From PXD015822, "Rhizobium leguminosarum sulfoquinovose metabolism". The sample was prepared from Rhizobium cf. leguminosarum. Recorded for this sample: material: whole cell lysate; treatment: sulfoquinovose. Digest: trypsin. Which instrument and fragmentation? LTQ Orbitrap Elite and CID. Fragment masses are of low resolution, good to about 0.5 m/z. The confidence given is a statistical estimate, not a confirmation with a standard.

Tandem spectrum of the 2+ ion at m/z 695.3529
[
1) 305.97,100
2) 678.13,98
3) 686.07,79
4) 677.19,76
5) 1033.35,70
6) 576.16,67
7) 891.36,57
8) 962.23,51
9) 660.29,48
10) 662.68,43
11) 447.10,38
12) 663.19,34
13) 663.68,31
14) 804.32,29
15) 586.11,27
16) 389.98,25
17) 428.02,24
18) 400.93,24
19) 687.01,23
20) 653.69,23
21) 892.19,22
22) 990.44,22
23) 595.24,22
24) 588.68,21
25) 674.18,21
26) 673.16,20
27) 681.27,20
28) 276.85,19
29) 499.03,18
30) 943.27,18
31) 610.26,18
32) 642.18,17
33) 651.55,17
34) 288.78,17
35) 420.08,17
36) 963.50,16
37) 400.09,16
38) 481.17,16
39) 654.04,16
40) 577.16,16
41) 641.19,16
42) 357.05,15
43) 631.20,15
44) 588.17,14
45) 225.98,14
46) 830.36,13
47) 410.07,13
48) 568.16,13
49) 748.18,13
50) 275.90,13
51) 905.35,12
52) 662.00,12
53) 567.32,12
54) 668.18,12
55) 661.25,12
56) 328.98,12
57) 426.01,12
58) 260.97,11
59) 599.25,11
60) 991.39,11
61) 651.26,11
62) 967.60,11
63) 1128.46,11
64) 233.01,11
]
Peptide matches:
1. ATAIAASLN[Deamidated]EGQSR	98%
Modifications: deamidation on N9 | Molecular formula: C56H96N18O23 | Theoretical neutral mass: 1388.6896 Da | Mass error: +1.2 ppm | Explained intensity: 46% | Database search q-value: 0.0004
Peak annotations:
m/z 389.98: y3
m/z 447.10: y4
m/z 576.16: y5
m/z 804.32: y7
m/z 891.36: y8
m/z 962.23: y9
m/z 1033.35: y10
m/z 660.29: y13 2+
m/z 357.05: b4
m/z 428.02: b5
m/z 499.03: b6
m/z 586.11: b7
m/z 943.27: b10
m/z 1128.46: b12
m/z 673.16: y6-H2O
m/z 674.18: y6-NH3
m/z 225.98: b3-H2O
m/z 410.07: b5-H2O
m/z 481.17: b6-H2O
m/z 568.16: b7-H2O
m/z 681.27: b8-H2O
m/z 400.09: a5
m/z 686.07: precursor-H2O 2+
m/z 577.16: y5 13C
m/z 892.19: y8 13C